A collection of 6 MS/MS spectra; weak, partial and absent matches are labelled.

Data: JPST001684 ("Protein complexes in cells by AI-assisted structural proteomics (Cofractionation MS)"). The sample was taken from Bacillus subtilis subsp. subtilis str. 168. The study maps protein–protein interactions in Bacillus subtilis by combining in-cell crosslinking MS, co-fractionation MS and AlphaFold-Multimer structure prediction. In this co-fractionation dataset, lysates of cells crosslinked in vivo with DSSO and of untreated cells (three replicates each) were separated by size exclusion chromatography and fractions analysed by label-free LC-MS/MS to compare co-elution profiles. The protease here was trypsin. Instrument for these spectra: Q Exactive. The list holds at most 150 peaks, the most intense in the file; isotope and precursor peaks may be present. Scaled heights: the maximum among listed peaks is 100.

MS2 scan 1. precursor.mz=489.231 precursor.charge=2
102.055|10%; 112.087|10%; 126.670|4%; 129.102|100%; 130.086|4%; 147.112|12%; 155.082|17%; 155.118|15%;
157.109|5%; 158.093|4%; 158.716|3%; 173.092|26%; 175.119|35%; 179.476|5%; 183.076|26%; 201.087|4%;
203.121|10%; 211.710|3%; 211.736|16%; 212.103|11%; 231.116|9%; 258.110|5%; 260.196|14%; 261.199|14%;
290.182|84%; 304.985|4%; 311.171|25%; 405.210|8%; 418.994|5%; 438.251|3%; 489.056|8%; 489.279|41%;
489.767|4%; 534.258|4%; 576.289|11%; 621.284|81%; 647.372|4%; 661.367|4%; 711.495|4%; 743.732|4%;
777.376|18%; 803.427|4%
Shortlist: {"EAGVSED[Methyl]TR": "toss-up, 55%", "EAGVSEDTR[Methyl]": "long shot, 10%"}
Too few site-determining ions to place the modification firmly.
Fragment assignments, taking the likeliest candidate: 175.119: y1, 405.210: y3, 534.258: y4, 621.284: y5, 777.376: y7, 201.087: b2, 258.110: b3, 157.109: y1-H2O, 158.093: y1-NH3, 183.076: b2-H2O, 102.055: a1, 173.092: a2, 112.087: immonium R-NH3

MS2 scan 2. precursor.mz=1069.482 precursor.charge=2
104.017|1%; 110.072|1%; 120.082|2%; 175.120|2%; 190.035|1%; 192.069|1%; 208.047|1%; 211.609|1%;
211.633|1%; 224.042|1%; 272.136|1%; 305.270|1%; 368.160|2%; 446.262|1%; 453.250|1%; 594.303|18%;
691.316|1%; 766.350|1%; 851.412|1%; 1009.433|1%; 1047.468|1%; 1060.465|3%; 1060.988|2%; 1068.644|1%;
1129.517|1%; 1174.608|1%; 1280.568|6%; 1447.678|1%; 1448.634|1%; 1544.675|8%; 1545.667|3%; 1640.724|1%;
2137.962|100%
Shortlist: {"YGFIYVDRDNEGN[Deamidated]GTFNR": "very likely, 90%"}
Elemental formula: C94H132N26O32
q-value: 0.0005
Protein match: Aryl-phospho-beta-D-glucosidase BglH (bglH, P40740)
Fragment assignments: 175.120: y1, 594.303: y5, 766.350: y7, 1009.433: y9, 1280.568: y11, 368.160: b3, 1544.675: b13, 272.136: y2-NH3, 691.316: y6-H2O, 2137.962: p, 120.082: immonium F, 1545.667: b13 isotope

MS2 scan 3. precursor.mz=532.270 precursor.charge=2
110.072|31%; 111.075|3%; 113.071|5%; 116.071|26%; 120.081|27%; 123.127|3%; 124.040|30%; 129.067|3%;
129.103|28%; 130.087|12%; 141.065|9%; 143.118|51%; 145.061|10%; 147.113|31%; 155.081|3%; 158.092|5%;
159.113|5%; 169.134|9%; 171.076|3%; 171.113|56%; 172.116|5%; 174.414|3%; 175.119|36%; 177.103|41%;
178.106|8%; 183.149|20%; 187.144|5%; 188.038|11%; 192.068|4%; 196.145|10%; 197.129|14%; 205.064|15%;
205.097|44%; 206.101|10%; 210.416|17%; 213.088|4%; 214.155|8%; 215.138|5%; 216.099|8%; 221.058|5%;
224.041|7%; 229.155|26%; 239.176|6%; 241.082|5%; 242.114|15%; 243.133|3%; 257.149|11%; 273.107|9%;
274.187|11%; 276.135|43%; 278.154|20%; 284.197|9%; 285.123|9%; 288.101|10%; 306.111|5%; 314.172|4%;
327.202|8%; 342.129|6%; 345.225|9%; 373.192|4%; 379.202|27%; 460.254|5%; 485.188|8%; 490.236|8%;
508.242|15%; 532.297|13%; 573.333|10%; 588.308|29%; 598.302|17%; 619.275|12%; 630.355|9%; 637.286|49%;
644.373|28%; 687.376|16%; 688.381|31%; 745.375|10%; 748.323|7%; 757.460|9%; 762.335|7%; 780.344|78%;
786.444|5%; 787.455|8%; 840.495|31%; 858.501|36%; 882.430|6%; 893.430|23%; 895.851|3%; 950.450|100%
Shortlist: {"LGLE[Methyl]EETMK": "very likely, 90%"}
Elemental formula: C45H78N10O17S
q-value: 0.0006
Protein match: HPr kinase/phosphorylase (hprK, O34483)
Fragment assignments: 147.113: y1, 278.154: y2, 379.202: y3, 508.242: y4, 637.286: y5, 780.344: y6, 893.430: y7, 950.450: y8, 171.113: b2, 284.197: b3, 129.103: y1-H2O, 130.087: y1-NH3, 490.236: y4-H2O, 619.275: y5-H2O, 762.335: y6-H2O, 143.118: a2, 314.172: int. GLE[Methyl], 172.116: b2 isotope

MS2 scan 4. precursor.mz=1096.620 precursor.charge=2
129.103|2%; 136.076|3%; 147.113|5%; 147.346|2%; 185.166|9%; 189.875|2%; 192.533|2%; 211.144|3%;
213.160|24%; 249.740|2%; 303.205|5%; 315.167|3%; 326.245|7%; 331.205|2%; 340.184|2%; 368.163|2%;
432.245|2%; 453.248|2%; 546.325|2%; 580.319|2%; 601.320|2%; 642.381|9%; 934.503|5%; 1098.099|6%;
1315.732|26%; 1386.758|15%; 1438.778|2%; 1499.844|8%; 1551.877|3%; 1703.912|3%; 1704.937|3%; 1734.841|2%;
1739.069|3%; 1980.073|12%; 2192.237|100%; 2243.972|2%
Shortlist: {"LVIYGFLAPVVNELPIEGVK + a sodium ion in place of a proton (+21.982 Da) (site open)": "very likely, 90%"}
Protein match: Iron-sulfur cluster assembly protein SufD (sufD, O32165)
Fragment assignments: 147.113: y1, 303.205: y3, 432.245: y4, 642.381: y6, 1315.732: y12, 1386.758: y13, 1499.844: y14, 1703.912: y16, 1980.073: y18, 213.160: b2, 326.245: b3, 546.325: b5, 129.103: y1-H2O, 601.320: y11-NH3^2+, 185.166: a2, 2192.237: p, 211.144: int. LP, 340.184: int. PIE, 368.163: int. YGF, 136.076: immonium Y

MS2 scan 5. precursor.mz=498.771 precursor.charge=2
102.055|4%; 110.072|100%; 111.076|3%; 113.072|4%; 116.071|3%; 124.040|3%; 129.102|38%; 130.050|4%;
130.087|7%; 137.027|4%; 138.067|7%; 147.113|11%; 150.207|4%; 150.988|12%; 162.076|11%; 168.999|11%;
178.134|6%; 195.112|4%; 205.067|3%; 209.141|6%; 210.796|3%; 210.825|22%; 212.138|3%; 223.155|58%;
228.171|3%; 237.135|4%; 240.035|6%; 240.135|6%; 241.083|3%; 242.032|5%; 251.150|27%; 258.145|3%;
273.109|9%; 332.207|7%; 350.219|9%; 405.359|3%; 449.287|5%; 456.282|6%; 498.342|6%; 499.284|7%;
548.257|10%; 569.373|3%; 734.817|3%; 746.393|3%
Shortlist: {"HIVVKEEE[Methyl]": "likely, 75%", "HIVVKEE[Methyl]E": "long shot, 15%"}
Too few site-determining ions to place the modification firmly.
Protein match: Small ribosomal subunit protein bS6 (rpsF, P21468)
Fragment assignments, taking the likeliest candidate: 162.076: y1, 548.257: y4, 746.393: y6, 251.150: b2, 350.219: b3, 449.287: b4, 273.109: y2-H2O, 332.207: b3-H2O, 223.155: a2, 228.171: int. VK, 240.135: int. KE-H2O, 258.145: int. KE, 456.282: int. VVKE, 102.055: immonium E, 110.072: immonium H, 111.076: immonium H isotope

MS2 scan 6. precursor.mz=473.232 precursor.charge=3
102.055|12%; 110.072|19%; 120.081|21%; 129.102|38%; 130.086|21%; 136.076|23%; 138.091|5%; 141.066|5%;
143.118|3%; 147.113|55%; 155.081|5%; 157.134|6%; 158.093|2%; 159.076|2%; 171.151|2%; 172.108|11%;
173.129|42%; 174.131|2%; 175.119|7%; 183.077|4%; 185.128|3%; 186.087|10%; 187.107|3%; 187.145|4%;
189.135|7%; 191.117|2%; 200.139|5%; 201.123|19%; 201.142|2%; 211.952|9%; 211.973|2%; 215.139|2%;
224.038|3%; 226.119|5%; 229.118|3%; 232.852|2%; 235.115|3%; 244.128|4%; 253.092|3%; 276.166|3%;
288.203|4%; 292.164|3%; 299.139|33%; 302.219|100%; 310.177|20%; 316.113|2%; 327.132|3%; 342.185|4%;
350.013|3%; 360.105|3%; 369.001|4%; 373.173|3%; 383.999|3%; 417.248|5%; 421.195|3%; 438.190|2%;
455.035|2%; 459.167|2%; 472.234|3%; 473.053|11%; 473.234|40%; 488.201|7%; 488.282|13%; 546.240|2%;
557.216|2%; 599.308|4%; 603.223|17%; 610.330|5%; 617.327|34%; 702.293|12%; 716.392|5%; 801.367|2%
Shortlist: {"DKEDDVVEADIR[Methyl]": "likely, 65%", "DKEDDVVEAD[Methyl]IR": "long shot, 20%"}
Too few site-determining ions to place the modification firmly.
Protein match: Deoxyribose-phosphate aldolase (deoC, P39121)
Fragment assignments, taking the likeliest candidate: 189.135: y1, 302.219: y2, 417.248: y3, 488.282: y4, 617.327: y5, 716.392: y6, 244.128: b2, 373.173: b3, 488.201: b4, 603.223: b5, 702.293: b6, 801.367: b7, 172.108: y1-NH3, 599.308: y5-H2O, 226.119: b2-H2O, 473.234: p^3+, 316.113: int. EAD, 360.105: int. EDD, 102.055: immonium E